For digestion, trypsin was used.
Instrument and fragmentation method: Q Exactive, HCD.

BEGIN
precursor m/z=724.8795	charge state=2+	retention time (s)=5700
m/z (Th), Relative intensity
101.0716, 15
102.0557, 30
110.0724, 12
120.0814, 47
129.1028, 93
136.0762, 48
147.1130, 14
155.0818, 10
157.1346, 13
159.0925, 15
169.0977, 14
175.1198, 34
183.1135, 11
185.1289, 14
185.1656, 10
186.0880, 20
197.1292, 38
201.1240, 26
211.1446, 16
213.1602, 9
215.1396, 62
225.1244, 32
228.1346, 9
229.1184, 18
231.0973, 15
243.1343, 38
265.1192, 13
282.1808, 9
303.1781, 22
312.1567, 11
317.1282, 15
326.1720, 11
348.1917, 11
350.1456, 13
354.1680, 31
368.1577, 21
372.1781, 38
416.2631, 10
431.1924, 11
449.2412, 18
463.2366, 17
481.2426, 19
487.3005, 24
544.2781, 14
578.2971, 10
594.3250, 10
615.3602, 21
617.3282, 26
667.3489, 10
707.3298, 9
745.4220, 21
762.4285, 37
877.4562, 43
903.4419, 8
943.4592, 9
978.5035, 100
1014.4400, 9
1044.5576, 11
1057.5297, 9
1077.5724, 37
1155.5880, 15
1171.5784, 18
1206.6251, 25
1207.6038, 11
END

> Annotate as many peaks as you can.
175.12 is y1, 303.18 is y2, 416.26 is y3, 487.30 is y4, 615.36 is y5, 762.43 is y6, 877.46 is y7, 978.50 is y8, 1077.57 is y9, 1206.63 is y10, 243.13 is b2, 372.18 is b3, 481.24 is y8-NH3^2, 225.12 is b2-H2O, 354.17 is b3-H2O, 102.06 is a1, 215.14 is a2, 157.13 is AI-CO internal, 183.11 is VT-H2O internal, 185.13 is AI internal, 201.12 is VT internal, 229.12 is EV internal, 101.07 is imm Q, 120.08 is imm F

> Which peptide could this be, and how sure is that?
ELEVTDFQAIQR - confident, 99%

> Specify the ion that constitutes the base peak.
The peak at m/z 978.5035 is assigned to y8, which represents the last 8 residues (TDFQAIQR), charge 1+.

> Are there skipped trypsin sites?
No missed sites.